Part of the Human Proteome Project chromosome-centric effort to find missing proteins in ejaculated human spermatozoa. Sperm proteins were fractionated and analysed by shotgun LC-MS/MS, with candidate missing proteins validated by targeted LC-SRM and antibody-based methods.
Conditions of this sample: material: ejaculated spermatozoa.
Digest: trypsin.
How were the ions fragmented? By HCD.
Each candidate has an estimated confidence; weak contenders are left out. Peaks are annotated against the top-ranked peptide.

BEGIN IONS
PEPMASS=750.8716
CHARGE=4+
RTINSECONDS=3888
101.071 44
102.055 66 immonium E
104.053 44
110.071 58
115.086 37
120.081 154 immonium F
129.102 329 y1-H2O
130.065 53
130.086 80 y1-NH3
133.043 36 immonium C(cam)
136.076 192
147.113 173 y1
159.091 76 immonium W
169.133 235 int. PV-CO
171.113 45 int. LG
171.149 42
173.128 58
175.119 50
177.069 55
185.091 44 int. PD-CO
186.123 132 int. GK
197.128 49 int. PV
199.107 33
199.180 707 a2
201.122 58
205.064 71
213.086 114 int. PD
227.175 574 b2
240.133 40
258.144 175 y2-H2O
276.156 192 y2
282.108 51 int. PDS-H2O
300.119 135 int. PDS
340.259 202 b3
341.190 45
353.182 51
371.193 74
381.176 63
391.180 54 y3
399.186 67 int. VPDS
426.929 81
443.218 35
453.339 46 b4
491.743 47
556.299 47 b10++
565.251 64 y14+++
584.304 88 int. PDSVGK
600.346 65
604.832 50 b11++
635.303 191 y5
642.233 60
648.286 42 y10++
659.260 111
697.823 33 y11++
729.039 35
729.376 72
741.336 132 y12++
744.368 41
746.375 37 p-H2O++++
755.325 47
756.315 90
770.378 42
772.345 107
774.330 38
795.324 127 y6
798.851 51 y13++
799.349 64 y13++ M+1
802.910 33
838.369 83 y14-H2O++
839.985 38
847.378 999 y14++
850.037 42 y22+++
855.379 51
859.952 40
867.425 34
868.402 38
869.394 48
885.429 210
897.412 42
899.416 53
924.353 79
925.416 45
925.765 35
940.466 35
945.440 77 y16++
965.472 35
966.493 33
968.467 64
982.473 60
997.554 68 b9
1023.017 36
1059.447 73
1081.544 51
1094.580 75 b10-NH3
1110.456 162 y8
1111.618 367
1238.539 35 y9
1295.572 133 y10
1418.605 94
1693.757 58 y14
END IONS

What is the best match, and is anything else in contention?
LIILGKDDENPVPDSVGKWEC[Carbamidomethyl]PFDEK
Confidence: 99%

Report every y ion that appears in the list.
y1, y2, y3, y5, y6, y8, y9, y10, y11, y12, y13, y14, y16 and y22.

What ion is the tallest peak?
That peak, m/z 847.378, is y14++: the last 14 residues (PDSVGKWECPFDEK), charge 2+.

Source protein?
Dynein axonemal heavy chain 12 (DNAH12, Q6ZR08), residues 1801 to 1826.